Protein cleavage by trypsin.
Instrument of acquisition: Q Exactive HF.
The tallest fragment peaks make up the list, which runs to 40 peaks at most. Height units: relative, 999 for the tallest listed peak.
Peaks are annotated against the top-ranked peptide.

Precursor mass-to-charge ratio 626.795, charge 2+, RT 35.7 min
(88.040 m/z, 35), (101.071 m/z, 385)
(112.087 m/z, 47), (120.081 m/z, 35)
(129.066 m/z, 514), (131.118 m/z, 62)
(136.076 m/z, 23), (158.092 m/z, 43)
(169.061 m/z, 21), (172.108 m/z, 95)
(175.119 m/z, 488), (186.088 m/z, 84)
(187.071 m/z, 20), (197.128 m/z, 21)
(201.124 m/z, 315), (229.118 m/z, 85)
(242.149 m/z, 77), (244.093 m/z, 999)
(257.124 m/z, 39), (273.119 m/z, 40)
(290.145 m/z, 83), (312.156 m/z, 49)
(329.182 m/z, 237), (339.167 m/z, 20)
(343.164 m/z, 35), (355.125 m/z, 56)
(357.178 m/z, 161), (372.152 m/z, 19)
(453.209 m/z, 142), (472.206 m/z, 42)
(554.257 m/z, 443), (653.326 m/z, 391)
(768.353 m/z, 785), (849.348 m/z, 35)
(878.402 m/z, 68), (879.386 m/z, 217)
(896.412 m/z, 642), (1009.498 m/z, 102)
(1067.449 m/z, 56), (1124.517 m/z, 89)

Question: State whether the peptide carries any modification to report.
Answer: Negative.

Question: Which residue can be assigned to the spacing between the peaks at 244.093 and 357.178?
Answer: A residue mass of 113.084, that of leucine or isoleucine (L/I), matches the observed gap of 113.085.

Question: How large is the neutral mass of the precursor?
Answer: A neutral mass of 1251.575 Da follows from (m/z − 1.00728) × 2.

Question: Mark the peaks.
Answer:
175.119 y1 +R
290.145 y2 +D
453.209 y3 +Y
554.257 y4 +T
653.326 y5 +V
768.353 y6 +D
896.412 y7 +Q
1009.498 y8 +L
1124.517 y9 +D
129.066 b2 +GA
244.093 b3 +D
357.178 b4 +L
158.092 y1-NH3
273.119 y2-NH3
878.402 y7-H2O
879.386 y7-NH3
339.167 b4-H2O
101.071 a2
329.182 a4
187.071 internal-AD
201.124 internal-VT
229.118 internal-DL
242.149 internal-LQ
343.164 internal-QDV
472.206 internal-DLQD
88.040 Imm-D
112.087 Imm-R-NH3
136.076 Imm-Y

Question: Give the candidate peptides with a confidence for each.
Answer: GADLQDVTYDR (99%)